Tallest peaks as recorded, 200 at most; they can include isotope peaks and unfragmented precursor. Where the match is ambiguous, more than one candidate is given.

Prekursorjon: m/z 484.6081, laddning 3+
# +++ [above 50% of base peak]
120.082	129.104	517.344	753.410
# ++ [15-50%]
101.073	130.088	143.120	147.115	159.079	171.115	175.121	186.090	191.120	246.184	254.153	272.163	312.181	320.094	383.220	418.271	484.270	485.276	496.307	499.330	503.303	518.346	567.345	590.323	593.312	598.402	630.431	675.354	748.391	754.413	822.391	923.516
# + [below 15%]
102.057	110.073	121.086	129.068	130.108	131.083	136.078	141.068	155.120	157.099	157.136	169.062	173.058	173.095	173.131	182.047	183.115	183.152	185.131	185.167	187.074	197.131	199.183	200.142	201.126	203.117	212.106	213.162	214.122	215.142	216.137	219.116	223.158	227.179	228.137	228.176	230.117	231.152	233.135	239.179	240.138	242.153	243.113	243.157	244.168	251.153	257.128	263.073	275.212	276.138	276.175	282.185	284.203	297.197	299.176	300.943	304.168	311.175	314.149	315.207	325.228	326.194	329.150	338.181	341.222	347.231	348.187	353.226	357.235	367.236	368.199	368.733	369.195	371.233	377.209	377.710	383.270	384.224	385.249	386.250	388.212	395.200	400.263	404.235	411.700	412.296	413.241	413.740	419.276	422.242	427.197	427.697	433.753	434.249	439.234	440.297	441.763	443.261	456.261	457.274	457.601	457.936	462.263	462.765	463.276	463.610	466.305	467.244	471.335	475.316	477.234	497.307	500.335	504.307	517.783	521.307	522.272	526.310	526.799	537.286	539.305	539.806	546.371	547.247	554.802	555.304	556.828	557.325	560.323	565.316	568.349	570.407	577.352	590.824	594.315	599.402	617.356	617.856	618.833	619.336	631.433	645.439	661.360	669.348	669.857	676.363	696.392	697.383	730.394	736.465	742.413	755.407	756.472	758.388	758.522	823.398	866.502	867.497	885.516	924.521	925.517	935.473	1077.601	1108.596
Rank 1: KFAGVGDM(+15.99)IVATVK
Certainty: 99%
Could also be: none in contention
Modifications: oxidation on M8
Mass error: +11.8 ppm
Share of listed intensity explained: 37%
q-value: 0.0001
Measured neutral mass: 1450.802 Da
Peak labels: 129.104 (y1-H2O), 120.082 (imm F), 517.344 (y5), 499.330 (y5-H2O), 675.354 (b7), 418.271 (y4), 147.115 (y1), 630.431 (y6), 822.391 (b8), 254.153 (int. VAT-H2O), 503.303 (b5), 320.094 (int. GDM(+15.99)), 272.163 (int. VAT), 246.184 (y2), 518.346 (y5 isotope), 130.088 (y1-NH3), 400.263 (y4-H2O), 676.363 (b7 isotope), 347.231 (y3), 201.126 (y4-NH3²⁺), 463.276 (p-CH4SO³⁺), 284.203 (int. IVA), 500.335 (y5-H2O isotope), 404.235 (b4), 276.138 (int. FAG), 823.398 (b8 isotope), 631.433 (y6 isotope), 419.276 (y4 isotope), 560.323 (b6), 371.233 (int. VATV), 228.137 (int. AGV), 935.473 (b9), 758.388 (b8-CH4SO), 411.700 (b8²⁺), 276.175 (b2), 463.610 (p-CH4SO³⁺ isotope), 228.176 (y2-H2O), 121.086 (imm F isotope), 385.249 (int. IVAT), 130.108 (y1-H2O isotope), 329.150 (int. GVGD), 338.181 (b7²⁺), 504.307 (b5 isotope), 214.122 (int. GVG), 885.516 (y9-CH4SO)
Probable second peptide in the scan: SKVALVTGAGQGIGEAIAHR (4+), giving 175.121 (y1), 216.137 (b2), 312.181 (y2), 315.207 (b3), 383.220 (y3), 496.307 (y4), 567.345 (y5), 598.402 (b6), 696.392 (y6), 753.410 (y7), 756.472 (b8), 923.516 (y9), 1108.596 (y11)

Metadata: Sample conditions: material: bacterial cells; medium: meat simulation medium; time: exponential growth phase. Digested with trypsin. Fragmentation: HCD; instrument: Q Exactive HF-X.